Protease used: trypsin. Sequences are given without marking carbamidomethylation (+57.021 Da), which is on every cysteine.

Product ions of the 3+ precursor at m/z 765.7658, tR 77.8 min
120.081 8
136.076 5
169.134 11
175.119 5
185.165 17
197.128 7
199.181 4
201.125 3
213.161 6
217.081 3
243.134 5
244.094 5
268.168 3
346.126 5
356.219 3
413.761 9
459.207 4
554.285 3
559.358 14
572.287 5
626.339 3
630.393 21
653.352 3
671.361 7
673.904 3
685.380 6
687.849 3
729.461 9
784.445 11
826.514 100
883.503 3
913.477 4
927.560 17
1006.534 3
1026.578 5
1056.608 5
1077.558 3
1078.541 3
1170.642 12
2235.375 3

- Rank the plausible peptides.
  LVSEELLLEVNETPVAGLTIR (confidence 0.99)

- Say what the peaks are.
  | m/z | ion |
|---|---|
| 169.134 | internal PV-28 |
| 175.119 | y1 |
| 185.165 | a2 |
| 197.128 | internal PV |
| 213.161 | b2 |
| 217.081 | internal SE |
| 243.134 | internal EL |
| 244.094 | internal NE |
| 268.168 | internal PVA |
| 346.126 | internal SEE |
| 356.219 | internal ELL |
| 413.761 | y8(2+) |
| 459.207 | internal SEEL |
| 559.358 | y5 |
| 630.393 | y6 |
| 653.352 | b6-18 |
| 671.361 | b6 |
| 729.461 | y7 |
| 784.445 | b7 |
| 826.514 | y8 |
| 927.560 | y9 |
| 1026.578 | b9 |
| 1056.608 | y10 |
| 1170.642 | y11 |